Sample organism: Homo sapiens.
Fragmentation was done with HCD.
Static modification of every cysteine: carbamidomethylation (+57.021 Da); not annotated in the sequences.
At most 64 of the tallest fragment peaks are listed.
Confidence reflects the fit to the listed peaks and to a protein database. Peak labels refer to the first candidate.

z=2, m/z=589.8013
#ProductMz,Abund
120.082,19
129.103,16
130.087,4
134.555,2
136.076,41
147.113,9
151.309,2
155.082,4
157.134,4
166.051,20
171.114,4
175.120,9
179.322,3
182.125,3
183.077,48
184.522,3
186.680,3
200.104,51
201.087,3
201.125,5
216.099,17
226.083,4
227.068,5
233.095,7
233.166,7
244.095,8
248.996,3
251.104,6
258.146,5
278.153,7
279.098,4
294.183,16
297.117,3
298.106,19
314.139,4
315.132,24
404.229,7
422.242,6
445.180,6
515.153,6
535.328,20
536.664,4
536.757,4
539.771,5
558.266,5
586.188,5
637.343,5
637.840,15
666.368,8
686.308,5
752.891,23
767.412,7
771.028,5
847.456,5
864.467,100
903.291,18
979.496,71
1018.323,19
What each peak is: [(147.113, "y1"), (294.183, "y2"), (422.242, "y3"), (535.328, "y4"), (666.368, "y5"), (767.412, "y6"), (864.467, "y7"), (979.496, "y8"), (200.104, "b2"), (315.132, "b3"), (129.103, "y1-H2O"), (130.087, "y1-NH3"), (404.229, "y3-H2O"), (183.077, "b2-NH3"), (297.117, "b3-H2O"), (298.106, "b3-NH3"), (216.099, "internal QD-CO"), (233.095, "internal TM"), (244.095, "internal QD"), (314.139, "internal DPT"), (445.180, "internal DPTM"), (120.082, "Imm-F")]
ID: AQDPTMLQFK (prob. 0.99)
PTMs: none; Molecular formula: C52H83N13O16S; Matched intensity: 63%; Bond coverage: 8 of 9; Source protein: Cingulin (CGN, Q9P2M7); Taxon: Homo sapiens; Precursor neutral mass: 1177.588 Da; Order not shown by the fragments: A1-Q2